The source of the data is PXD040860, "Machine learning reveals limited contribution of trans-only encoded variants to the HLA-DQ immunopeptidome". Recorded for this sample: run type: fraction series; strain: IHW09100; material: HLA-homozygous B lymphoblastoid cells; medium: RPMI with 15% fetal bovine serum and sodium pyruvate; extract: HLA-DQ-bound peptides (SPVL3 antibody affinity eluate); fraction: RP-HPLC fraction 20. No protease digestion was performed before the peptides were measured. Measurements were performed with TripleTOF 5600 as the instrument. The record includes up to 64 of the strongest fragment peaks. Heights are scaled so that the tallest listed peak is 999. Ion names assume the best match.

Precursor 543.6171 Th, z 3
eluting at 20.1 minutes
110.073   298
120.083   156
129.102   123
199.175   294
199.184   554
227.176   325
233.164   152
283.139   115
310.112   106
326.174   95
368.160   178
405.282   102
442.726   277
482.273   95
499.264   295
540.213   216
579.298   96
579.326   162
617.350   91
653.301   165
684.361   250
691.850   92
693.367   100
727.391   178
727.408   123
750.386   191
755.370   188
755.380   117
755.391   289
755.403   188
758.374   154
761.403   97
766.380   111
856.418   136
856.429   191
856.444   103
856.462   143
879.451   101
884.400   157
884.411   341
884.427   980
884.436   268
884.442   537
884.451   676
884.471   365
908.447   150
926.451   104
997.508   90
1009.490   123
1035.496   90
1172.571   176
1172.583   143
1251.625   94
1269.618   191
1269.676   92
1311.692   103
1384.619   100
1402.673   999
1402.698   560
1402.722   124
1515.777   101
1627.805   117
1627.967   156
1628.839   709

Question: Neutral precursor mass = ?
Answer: With 1.00728 as the proton mass, (m/z − 1.00728) × 3 = 1627.829 Da.

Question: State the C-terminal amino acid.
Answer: The residue is aspartate (D).

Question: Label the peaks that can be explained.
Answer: immonium H = 110.073, immonium F = 120.083, a2 = 199.184, b2 = 227.176, int HGD = 310.112, b6++ = 326.174, int TEH = 368.160, y5 = 579.326, b13++ = 691.850, y6 = 693.367, y7 = 750.386, y14++ = 758.374, b7 = 766.380, b8 = 879.451, y10 = 1035.496, y11 = 1172.571, y13-H2O = 1384.619, y13 = 1402.673, y14 = 1515.777, precursor = 1628.839

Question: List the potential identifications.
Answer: LITEHGDLGNGKFLD
Chance of being right: 0.99

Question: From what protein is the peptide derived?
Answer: F-actin-capping protein subunit alpha-2 (CAPZA2, P47755), residues 75 to 89.